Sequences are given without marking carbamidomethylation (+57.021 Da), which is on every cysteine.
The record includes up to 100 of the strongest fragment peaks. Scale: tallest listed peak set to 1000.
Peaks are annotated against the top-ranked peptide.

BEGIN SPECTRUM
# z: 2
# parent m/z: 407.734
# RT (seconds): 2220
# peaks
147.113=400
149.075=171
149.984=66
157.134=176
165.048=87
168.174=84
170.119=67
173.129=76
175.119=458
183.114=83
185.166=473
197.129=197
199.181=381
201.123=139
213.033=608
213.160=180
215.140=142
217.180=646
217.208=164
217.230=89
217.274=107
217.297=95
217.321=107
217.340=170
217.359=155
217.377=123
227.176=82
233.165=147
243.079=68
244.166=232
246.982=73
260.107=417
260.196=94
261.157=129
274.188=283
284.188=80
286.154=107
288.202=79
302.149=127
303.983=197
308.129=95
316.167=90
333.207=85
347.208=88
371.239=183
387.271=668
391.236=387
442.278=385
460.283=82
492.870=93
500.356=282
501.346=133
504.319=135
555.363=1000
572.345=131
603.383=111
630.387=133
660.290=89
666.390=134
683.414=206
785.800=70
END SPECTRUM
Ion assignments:
ion	m/z
y(1) +R	175.119
y(2) +V	274.188
y(3) +P	371.239
y(4) +A	442.278
y(5) +L	555.363
y(6) +Q	683.414
b(2) +MQ	260.107
y(6)-NH3	666.390
b(2)-NH3	243.079
Sequence: MQLAPVR
Chance of being right: 0.99
Elemental formula: C35H63N11O9S
Intensity explained: 26%
Bonds covered: 6 of 6
Residues whose order the peaks leave open: none

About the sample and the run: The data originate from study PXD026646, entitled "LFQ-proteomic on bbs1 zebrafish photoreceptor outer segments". The material is from Danio rerio. Sample conditions: material: photoreceptor outer segments (retina); genotype: bbs1 knockout; time: adult, 5 months; extract: sucrose gradient enriched outer segments. Digestion protease: trypsin. Spectra from Q Exactive HF, fragmentation method HCD.